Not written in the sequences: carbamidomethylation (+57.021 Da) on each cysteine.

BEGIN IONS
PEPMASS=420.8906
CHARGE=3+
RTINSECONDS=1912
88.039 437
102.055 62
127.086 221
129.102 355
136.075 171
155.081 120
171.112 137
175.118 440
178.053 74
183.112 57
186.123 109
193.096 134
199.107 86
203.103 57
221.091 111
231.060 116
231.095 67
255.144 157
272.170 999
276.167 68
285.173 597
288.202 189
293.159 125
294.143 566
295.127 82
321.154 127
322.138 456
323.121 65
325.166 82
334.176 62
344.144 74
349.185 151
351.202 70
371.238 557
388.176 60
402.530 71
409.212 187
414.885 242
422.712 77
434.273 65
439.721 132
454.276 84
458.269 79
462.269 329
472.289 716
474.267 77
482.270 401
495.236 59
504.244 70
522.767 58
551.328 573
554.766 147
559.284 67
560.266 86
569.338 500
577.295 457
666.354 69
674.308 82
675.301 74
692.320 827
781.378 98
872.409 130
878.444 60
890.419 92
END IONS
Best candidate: KGYLDDPTVPR - near certain
Modified residues: none | Chemical formula: C56H89N15O18 | Monoisotopic mass: 1259.6510 Da | Precursor mass error: -0.8 ppm | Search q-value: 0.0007 | Measured neutral mass: 1259.650 Da
Labelled peaks: [(88.039, "Imm-D"), (136.075, "Imm-Y"), (171.112, "internal PT-CO"), (175.118, "y1"), (186.123, "b2"), (193.096, "internal GY-CO"), (199.107, "internal PT"), (221.091, "internal GY"), (231.060, "internal DD"), (255.144, "y2-NH3"), (272.170, "y2"), (276.167, "y5-H2O²⁺"), (285.173, "y5²⁺"), (334.176, "y6-NH3²⁺"), (344.144, "internal LDD"), (349.185, "b3"), (371.238, "y3"), (414.885, "p-H2O³⁺"), (434.273, "a4"), (454.276, "y4-H2O"), (462.269, "b4"), (472.289, "y4"), (551.328, "y5-H2O"), (559.284, "b5-H2O"), (560.266, "b5-NH3"), (569.338, "y5"), (577.295, "b5"), (666.354, "y6-H2O"), (674.308, "b6-H2O"), (675.301, "b6-NH3"), (692.320, "b6"), (781.378, "y7-H2O"), (872.409, "b8-H2O"), (890.419, "b8")]

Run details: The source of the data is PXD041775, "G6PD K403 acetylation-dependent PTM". The origin of the sample is Homo sapiens. The study asks which posttranslational modifications of G6PD depend on acetylation of lysine 403. Site-specifically acetylated, Flag-tagged G6PD (acetyl-K403, or a control variant) was expressed in HEK293T cells by genetic code expansion, co-expressed with active Fyn kinase or catalytically inactive Fyn. It was then immunoprecipitated and analysed by LC-MS/MS for modification sites. Conditions of this sample: strain: HEK293T; material: immunoprecipitated Flag-tagged G6PD (gel band); extract: anti-Flag immunoprecipitation, in-gel tryptic digest. The digesting enzyme was trypsin. Acquisition: HCD on Q Exactive.